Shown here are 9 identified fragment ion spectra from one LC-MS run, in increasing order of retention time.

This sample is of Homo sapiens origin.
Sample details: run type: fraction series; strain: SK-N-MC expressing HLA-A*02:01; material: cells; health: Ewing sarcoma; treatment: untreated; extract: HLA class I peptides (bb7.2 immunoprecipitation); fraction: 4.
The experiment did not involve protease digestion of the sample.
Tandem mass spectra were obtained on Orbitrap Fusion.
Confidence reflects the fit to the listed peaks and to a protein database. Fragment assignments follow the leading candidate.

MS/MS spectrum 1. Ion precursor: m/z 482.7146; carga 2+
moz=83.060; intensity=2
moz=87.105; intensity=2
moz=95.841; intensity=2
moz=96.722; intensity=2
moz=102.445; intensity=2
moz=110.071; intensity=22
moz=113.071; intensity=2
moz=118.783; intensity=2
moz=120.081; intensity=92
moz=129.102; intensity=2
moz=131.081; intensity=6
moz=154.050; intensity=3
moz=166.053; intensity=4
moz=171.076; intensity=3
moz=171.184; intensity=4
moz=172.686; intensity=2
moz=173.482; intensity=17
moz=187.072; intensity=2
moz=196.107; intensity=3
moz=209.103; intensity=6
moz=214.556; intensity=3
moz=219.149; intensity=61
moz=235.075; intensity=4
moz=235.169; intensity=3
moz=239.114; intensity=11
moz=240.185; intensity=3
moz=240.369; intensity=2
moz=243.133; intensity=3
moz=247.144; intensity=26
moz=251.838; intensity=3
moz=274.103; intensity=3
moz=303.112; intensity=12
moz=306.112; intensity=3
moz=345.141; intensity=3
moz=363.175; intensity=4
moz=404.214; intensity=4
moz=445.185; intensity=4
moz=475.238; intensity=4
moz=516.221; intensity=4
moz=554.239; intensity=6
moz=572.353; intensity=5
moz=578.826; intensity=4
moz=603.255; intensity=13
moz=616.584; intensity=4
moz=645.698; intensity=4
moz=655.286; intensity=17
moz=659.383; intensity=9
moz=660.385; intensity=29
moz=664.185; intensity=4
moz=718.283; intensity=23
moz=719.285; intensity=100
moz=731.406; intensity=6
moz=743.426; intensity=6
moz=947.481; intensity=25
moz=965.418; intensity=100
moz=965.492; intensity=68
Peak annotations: {"y(1)": 166.05, "y(2)": 303.11, "y(4)": 445.19, "y(5)": 516.22, "y(6)": 603.26, "y(7)": 718.28, "b(2)": 247.14, "y(2)-CH4SO": 239.11, "a(2)": 219.15, "internal-DSA": 274.10, "internal-DSAA": 345.14, "immonium H": 110.07, "immonium F": 120.08}
Ranked matches:
1. FVDSAAAHM(+15.99), 0.99
Molecular formula: C41H61N11O14S; Intensity explained: 36%; Backbone bonds with an ion: 6 of 8; Neutral mass: 963.415 Da

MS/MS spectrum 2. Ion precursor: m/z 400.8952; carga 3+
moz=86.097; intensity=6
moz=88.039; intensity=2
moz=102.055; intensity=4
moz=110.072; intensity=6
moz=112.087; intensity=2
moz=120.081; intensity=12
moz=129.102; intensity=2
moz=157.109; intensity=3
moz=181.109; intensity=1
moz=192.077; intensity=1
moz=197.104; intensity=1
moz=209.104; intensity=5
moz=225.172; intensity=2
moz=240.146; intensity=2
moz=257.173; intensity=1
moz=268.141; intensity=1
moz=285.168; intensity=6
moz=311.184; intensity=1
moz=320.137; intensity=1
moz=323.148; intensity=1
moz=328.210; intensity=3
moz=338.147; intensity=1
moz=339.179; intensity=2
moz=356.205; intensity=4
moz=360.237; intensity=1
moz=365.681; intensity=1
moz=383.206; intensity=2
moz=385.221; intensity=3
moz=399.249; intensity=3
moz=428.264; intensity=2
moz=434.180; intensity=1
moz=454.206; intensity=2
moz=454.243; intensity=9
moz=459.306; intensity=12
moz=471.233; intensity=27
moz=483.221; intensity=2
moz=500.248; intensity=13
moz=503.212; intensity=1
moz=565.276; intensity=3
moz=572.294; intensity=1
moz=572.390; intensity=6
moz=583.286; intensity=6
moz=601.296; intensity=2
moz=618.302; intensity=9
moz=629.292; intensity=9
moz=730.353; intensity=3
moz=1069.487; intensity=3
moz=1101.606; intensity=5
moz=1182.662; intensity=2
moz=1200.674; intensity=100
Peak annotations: {"y(4)": 459.31, "y(5)": 572.39, "b(3)": 385.22, "b(4)": 500.25, "b(5)": 629.29, "b(4)-NH3": 483.22, "a(5)": 601.30, "p": 1200.67, "immonium L/I": 86.10, "immonium D": 88.04, "immonium E": 102.06, "immonium R-NH3": 112.09}
Ranked matches:
1. RLDDEIGRKV, 0.90
Molecular formula: C50H89N17O17; Intensity explained: 54%; Backbone bonds with an ion: 4 of 9; Neutral mass: 1199.664 Da
Probably co-isolated: RQADFEAHNI/3 at m/z 400.86, with b(2) 285.17, b(3) 356.21, y(3) 383.21, y(4) 454.24, b(4) 471.23, y(5) 583.29, b(5) 618.30, y(6) 730.35, b(9) 1069.49

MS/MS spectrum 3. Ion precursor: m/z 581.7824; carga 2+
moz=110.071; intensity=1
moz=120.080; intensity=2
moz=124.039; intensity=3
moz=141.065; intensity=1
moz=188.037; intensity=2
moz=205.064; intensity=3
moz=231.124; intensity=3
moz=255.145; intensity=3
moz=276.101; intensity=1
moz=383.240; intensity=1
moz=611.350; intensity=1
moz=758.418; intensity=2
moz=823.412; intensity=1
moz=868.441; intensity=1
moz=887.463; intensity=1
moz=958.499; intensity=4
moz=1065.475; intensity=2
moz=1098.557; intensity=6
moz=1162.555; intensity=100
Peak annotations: {"y(2)": 255.15, "y(3)": 383.24, "y(5)": 611.35, "y(6)": 758.42, "y(7)": 887.46, "y(8)": 958.50, "b(2)": 205.06, "b(3)": 276.10, "b(2)-CH4SO": 141.07, "p": 1162.56, "immonium H": 110.07, "immonium F": 120.08}
Ranked matches:
1. GM(+15.99)AEFLDKHV, 0.90
Molecular formula: C51H79N13O16S; Intensity explained: 88%; Backbone bonds with an ion: 6 of 9; Neutral mass: 1161.550 Da

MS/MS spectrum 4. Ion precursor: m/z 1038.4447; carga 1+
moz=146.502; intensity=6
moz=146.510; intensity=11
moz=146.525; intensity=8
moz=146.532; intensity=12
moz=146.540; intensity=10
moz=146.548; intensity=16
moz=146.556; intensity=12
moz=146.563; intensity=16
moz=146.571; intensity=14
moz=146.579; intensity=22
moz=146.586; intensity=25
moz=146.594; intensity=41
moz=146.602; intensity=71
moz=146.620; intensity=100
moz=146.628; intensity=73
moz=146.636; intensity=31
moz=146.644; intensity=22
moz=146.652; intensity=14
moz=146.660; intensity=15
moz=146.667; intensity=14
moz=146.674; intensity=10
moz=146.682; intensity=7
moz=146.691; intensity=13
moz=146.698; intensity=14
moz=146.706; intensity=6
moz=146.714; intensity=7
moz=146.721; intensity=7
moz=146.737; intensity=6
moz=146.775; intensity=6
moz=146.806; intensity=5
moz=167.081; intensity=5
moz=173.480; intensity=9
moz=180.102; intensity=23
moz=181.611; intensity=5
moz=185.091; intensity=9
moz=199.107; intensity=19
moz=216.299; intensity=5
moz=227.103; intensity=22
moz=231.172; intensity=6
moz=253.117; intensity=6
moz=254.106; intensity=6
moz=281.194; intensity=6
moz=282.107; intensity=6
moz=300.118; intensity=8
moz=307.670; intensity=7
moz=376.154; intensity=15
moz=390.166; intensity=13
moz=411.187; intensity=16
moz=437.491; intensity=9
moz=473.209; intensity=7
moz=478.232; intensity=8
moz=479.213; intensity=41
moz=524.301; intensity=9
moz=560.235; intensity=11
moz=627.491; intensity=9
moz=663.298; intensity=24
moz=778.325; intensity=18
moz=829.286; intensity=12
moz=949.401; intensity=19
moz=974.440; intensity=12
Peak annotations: {"y(2)": 253.12, "y(4)": 479.21, "y(6)": 663.30, "y(7)": 778.33, "b(3)": 376.15, "b(4)": 473.21, "b(5)": 560.24, "b(8)": 949.40, "p-CH4SO": 974.44}
Ranked matches:
1. LM(+15.99)DPSPEYA, 0.90
Molecular formula: C45H67N9O17S; Intensity explained: 16%; Backbone bonds with an ion: 6 of 8; Neutral mass: 1037.437 Da

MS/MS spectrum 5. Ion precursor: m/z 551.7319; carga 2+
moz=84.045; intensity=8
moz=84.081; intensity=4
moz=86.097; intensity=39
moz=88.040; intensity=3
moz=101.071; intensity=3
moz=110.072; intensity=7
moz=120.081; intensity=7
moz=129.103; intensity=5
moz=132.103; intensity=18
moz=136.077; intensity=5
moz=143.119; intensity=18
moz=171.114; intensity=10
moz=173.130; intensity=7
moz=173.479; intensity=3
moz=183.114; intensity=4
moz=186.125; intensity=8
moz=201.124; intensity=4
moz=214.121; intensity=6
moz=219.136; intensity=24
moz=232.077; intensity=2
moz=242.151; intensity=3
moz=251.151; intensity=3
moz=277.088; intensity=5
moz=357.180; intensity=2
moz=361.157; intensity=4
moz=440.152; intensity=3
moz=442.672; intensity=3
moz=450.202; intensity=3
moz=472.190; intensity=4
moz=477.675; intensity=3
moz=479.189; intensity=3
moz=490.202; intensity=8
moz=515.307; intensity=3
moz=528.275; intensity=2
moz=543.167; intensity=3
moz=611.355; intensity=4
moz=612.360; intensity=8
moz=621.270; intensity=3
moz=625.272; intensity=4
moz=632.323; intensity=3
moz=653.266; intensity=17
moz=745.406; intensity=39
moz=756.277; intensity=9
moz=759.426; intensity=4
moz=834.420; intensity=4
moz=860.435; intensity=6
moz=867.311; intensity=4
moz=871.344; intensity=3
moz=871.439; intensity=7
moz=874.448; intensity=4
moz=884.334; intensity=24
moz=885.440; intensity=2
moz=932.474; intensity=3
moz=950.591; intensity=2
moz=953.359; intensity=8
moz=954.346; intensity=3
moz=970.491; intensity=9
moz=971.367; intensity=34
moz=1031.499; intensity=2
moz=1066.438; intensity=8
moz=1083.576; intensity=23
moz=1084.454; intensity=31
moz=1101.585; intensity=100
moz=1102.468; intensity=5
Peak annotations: {"y(1)": 132.10, "y(2)": 219.14, "y(4)": 450.20, "b(2)": 214.12, "b(3)": 361.16, "b(4)": 490.20, "b(5)": 653.27, "b(6)": 756.28, "b(7)": 884.33, "b(8)": 971.37, "y(2)-H2O": 201.12, "y(7)-H2O": 871.34, "b(4)-H2O": 472.19, "b(7)-NH3": 867.31, "b(8)-H2O": 953.36, "b(8)-NH3": 954.35, "a(2)": 186.13, "a(5)": 625.27, "p": 1102.47, "internal-M(+15.99)EY": 440.15, "immonium E-H2O": 84.05, "immonium L/I": 86.10, "immonium Q": 101.07, "immonium Y": 136.08}
Ranked matches:
1. NVM(+15.99)EYCQSL, 0.99
Molecular formula: C45H71N11O17S2; Intensity explained: 40%; Backbone bonds with an ion: 7 of 8; Neutral mass: 1101.449 Da

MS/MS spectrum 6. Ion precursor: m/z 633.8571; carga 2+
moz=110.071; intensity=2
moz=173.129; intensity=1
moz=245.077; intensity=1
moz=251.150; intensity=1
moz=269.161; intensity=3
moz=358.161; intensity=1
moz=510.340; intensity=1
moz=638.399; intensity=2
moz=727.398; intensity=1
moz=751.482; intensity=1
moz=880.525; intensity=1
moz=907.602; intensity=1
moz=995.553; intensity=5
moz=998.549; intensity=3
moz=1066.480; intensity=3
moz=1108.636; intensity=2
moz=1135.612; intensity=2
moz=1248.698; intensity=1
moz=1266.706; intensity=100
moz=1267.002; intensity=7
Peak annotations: {"y(2)": 269.16, "y(4)": 510.34, "y(5)": 638.40, "y(6)": 751.48, "y(7)": 880.53, "y(8)": 995.55, "y(9)": 1108.64, "b(9)": 998.55, "b(10)": 1135.61, "y(2)-H2O": 251.15, "p": 1266.71, "immonium H": 110.07}
Ranked matches:
1. GTIDEIQKLHI, 0.99
Molecular formula: C56H95N15O18; Intensity explained: 88%; Backbone bonds with an ion: 8 of 10; Neutral mass: 1265.700 Da

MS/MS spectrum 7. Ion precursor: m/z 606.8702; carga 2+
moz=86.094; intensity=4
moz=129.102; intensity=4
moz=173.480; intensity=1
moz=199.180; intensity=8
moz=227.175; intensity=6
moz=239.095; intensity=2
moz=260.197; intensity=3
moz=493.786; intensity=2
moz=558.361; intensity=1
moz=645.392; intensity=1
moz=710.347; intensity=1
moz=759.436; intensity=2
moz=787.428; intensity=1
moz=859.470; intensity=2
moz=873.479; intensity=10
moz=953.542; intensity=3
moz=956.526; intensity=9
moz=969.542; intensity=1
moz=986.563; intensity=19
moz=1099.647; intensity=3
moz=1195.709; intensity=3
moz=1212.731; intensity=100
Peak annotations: {"y(2)": 260.20, "y(5)": 558.36, "y(6)": 645.39, "y(7)": 759.44, "y(8)": 873.48, "y(9)": 986.56, "y(9)++": 493.79, "y(10)": 1099.65, "b(2)": 227.18, "b(9)": 953.54, "y(9)-NH3": 969.54, "a(2)": 199.18, "p": 1212.73}
Ranked matches:
1. ILLNNSGQIKL, 0.99
Molecular formula: C54H97N15O16; Intensity explained: 86%; Backbone bonds with an ion: 7 of 10; Neutral mass: 1211.726 Da

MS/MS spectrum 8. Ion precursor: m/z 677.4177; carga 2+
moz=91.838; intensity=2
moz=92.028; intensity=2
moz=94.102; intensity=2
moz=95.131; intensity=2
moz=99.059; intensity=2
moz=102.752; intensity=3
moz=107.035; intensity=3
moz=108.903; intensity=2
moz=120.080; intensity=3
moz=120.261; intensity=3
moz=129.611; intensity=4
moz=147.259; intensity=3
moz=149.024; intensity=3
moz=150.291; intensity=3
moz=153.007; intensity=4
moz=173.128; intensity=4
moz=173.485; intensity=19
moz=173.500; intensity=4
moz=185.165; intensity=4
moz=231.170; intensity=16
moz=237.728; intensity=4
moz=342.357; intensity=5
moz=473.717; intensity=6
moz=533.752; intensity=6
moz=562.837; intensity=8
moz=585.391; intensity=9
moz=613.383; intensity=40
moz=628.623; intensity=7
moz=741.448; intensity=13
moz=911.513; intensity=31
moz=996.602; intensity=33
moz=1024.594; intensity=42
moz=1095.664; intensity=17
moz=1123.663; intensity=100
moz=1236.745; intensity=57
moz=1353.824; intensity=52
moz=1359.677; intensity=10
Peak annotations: {"y(2)": 231.17, "y(8)": 741.45, "b(5)": 613.38, "b(9)": 911.51, "b(10)": 1024.59, "b(11)": 1123.66, "b(12)": 1236.75, "a(5)": 585.39, "a(10)": 996.60, "a(11)": 1095.66, "p": 1353.82, "immonium F": 120.08}
Ranked matches:
1. RLFPVPGSGLVLV, 0.90
Molecular formula: C65H108N16O15; Intensity explained: 78%; Backbone bonds with an ion: 5 of 12; Neutral mass: 1352.821 Da

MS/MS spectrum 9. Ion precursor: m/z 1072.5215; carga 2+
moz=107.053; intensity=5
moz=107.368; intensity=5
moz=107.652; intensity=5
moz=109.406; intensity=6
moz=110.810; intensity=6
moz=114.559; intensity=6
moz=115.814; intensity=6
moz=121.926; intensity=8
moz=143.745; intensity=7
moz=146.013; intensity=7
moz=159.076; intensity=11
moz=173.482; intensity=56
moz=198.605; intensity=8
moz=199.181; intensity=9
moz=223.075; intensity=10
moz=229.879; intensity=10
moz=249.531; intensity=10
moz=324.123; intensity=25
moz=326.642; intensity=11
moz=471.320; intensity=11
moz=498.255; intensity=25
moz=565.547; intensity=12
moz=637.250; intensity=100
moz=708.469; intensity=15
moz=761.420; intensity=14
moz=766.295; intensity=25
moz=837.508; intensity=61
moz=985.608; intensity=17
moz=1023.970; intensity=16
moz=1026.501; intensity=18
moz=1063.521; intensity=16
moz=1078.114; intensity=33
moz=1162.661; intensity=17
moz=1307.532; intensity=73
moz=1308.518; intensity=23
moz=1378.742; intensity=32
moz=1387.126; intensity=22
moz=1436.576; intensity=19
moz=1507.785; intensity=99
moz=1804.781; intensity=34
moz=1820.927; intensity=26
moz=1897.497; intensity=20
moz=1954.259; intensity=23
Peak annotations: {"y(2)": 223.08, "y(3)": 324.12, "y(6)": 637.25, "y(7)": 766.30, "y(12)": 1307.53, "y(13)": 1436.58, "y(17)": 1804.78, "b(7)": 708.47, "b(8)": 837.51, "b(13)": 1378.74, "b(14)": 1507.79, "b(17)": 1820.93, "y(2)-CH4SO": 159.08, "a(2)": 199.18, "p-H2O++": 1063.52, "internal-PTGLE": 498.26}
Ranked matches:
1. LLLPTGLEPLDSEEPSETM(+15.99)G, 0.90
Molecular formula: C92H150N20O36S; Intensity explained: 60%; Backbone bonds with an ion: 7 of 19; Neutral mass: 2143.028 Da